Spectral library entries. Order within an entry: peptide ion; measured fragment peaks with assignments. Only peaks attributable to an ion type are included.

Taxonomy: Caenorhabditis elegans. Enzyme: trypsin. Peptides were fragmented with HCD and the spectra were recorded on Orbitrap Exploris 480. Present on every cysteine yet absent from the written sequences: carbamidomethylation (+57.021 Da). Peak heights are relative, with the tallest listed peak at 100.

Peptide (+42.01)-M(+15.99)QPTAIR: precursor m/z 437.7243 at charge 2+
162.057,10 = a1
175.118,29 = y1
190.052,96 = b1
226.118,5 = internal-QP
254.113,5 = b2-CH4SO
270.143,4 = internal-PTA
279.173,8 = y5^2
288.201,8 = y2
334.196,39 = y6-H2O^2
359.239,7 = y3
405.725,10 = precursor-CH4SO^2
460.285,15 = y4
539.324,4 = y5-H2O
557.338,100 = y5
667.381,12 = y6-H2O
668.371,29 = y6-NH3
685.396,73 = y6
Probability: 99%

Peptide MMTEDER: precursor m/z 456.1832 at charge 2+
175.118,24 = y1
235.092,43 = a2
263.087,12 = b2
304.159,52 = y2
419.184,12 = y3
548.230,16 = y4
649.274,100 = y5
762.310,16 = y6-H2O
780.314,43 = y6
Probability: 99%

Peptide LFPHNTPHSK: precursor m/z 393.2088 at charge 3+
120.080,100 = F immonium
129.101,19 = y1-H2O
130.086,6 = y1-NH3
147.112,11 = y1
207.123,12 = internal-PH-CO
216.133,5 = y2-H2O
233.164,76 = a2
234.143,22 = y2
235.118,47 = internal-PH
243.150,3 = b2-H2O
252.109,5 = internal-HN
261.159,11 = b2
306.488,19 = y8^3
349.159,6 = internal-PHN
371.201,7 = y3
401.700,14 = y7-H2O^2
410.704,70 = y7^2
450.219,19 = y8-H2O^2
459.230,56 = y8^2
468.256,23 = y4
532.762,5 = y9^2
533.266,5 = y9^2 13C
569.301,10 = y5
665.339,8 = y6-H2O
666.321,8 = y6-NH3
683.341,29 = y6
820.396,11 = y7
Probability: 99%